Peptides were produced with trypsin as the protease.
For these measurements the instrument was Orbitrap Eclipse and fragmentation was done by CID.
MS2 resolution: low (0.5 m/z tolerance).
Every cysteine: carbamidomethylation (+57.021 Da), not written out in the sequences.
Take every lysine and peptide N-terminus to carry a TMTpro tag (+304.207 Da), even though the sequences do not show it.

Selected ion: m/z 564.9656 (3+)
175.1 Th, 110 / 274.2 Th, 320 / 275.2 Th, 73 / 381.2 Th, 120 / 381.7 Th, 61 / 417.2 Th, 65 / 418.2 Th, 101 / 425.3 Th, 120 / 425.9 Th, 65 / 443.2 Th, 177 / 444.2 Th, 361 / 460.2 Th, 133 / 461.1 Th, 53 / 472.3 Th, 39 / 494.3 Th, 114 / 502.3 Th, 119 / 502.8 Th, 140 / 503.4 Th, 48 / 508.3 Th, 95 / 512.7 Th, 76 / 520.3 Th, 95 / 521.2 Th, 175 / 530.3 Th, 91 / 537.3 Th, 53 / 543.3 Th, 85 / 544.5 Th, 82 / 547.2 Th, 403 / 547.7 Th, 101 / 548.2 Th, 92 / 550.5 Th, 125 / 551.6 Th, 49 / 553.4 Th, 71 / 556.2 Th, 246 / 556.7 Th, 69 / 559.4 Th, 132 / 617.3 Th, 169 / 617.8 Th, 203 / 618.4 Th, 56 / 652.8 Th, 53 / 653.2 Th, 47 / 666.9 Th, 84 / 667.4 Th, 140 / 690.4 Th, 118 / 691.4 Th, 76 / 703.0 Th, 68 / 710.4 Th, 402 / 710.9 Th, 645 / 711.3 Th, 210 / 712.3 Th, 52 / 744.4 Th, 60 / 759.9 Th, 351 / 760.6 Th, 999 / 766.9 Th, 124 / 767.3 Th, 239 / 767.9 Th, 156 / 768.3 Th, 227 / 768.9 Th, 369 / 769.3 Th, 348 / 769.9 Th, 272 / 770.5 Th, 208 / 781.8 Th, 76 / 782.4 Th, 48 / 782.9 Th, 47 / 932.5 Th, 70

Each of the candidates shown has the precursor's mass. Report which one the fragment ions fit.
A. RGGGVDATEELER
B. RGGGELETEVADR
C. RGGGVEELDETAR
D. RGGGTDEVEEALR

RGGGELETEVADR, labeled B.

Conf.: high
Annotated peaks: y(1) at 175.1; b(5)^2+ at 381.2; y(4)-NH3 at 443.2; y(4) at 460.2; y(4) M+1 at 461.1; b(7)^2+ at 502.3; a(3) at 547.2; b(9)^2+ at 617.8; b(10)^2+ at 666.9; y(6) at 690.4; b(5)-NH3 at 744.4; b(12)^2+ at 759.9; y(8) at 932.5